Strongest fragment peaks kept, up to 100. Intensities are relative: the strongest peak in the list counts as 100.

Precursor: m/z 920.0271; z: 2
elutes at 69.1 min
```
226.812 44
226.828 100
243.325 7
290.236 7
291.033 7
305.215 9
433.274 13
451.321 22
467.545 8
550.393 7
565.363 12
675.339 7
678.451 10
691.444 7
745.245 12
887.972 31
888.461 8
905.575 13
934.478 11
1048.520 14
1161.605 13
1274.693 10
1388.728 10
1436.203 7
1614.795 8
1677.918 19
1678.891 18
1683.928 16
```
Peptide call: [TMTpro]-QSGELDNILNK[TMTpro] (0.99)
Mods: a TMTpro tag on the N-terminus and a TMTpro tag on K11
Theoretical neutral mass: 1838.0395 Da
Bond coverage: 6 of 10
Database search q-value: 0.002
Protein match: D-ribose periplasmic binding protein (rbsB, Q6MLD7)
Location: 578-588
Taxon: Bdellovibrio bacteriovorus
Stretches of unproven order: S2-D6
Fragment assignments:
ion	m/z
y_1	451.32
y_2	565.36
y_3	678.45
y_5	905.58
b_1	433.27
b_6	934.48
b_7	1048.52
b_8	1161.61
b_9	1274.69
b_10	1388.73
cleaved tag	305.22

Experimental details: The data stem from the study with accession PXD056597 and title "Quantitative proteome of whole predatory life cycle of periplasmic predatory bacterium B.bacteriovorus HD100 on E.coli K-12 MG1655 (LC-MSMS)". Organism(s): Bdellovibrio bacteriovorus HD100. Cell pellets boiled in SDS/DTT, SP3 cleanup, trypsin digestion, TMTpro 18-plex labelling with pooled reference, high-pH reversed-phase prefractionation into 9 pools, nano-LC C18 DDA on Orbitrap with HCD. Experimental condition: strain: HD100 and K-12 MG1655; material: cell pellet; genotype: wild type; medium: Ca/HEPES buffer. Peptides were generated by digestion with trypsin. Source instrument: Orbitrap Fusion Lumos.